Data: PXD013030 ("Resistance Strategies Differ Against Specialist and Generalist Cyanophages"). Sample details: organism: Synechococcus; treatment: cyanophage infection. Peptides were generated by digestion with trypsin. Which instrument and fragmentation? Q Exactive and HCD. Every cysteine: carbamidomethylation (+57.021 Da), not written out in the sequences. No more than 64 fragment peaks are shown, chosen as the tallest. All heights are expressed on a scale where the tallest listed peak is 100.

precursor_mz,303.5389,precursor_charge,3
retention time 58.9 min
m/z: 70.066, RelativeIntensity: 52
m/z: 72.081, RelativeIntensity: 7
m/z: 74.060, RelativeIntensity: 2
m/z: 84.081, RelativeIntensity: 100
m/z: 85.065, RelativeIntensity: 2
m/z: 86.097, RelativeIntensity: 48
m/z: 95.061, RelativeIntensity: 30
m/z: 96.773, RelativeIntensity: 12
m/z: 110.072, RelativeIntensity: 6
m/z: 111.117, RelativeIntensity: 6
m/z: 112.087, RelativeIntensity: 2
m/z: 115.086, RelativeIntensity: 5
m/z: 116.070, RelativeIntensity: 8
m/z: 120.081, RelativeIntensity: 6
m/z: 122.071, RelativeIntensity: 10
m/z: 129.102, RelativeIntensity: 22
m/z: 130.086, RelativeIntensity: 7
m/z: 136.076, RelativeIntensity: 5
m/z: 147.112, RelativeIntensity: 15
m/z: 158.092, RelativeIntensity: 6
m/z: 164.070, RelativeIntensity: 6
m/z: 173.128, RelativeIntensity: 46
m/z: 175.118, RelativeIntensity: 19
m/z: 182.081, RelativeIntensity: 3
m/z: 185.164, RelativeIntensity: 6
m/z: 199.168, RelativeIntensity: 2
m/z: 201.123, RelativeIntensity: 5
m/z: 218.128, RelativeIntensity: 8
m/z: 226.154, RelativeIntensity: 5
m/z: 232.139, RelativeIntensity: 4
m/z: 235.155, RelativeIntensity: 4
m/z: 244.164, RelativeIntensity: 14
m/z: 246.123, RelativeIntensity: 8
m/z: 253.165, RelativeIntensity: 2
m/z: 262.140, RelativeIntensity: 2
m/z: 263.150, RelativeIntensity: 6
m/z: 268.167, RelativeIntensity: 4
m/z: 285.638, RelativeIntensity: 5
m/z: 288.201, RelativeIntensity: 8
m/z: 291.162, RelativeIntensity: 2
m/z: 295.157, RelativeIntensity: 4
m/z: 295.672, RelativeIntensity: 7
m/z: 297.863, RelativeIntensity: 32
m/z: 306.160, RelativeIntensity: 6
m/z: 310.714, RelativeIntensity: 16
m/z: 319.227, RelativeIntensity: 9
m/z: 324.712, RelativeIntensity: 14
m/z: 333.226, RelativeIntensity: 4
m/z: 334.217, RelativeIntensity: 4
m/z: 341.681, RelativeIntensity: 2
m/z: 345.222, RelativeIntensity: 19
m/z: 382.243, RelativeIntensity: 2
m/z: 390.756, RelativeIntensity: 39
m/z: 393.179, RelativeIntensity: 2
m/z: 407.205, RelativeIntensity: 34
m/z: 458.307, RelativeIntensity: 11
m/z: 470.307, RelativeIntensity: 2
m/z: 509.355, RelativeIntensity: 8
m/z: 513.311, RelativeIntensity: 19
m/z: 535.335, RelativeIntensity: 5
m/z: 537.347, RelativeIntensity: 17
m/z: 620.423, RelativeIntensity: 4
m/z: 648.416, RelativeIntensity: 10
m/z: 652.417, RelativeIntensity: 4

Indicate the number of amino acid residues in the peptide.
8 residues in total.

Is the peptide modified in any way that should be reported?
No, nothing to report.

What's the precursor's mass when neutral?
With 1.00728 as the proton mass, (m/z − 1.00728) × 3 = 907.595 Da.

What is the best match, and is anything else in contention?
* KLRPGLPK, secure, 98%

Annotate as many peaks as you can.
70.066: imm P, 74.060: y1++, 84.081: imm K-NH3, 86.097: imm L/I, 112.087: imm R-NH3, 129.102: y1-H2O, 130.086: y1-NH3, 147.112: y1, 226.154: y2-H2O, 244.164: y2, 268.167: b5-NH3++, 297.863: p-NH3+++, 324.712: b6-NH3++, 333.226: b6++, 334.217: y6++, 382.243: y7-NH3++, 390.756: y7++, 535.335: b5-NH3, 648.416: b6-NH3

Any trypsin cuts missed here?
Cleavage did not occur after K1; the total is 1.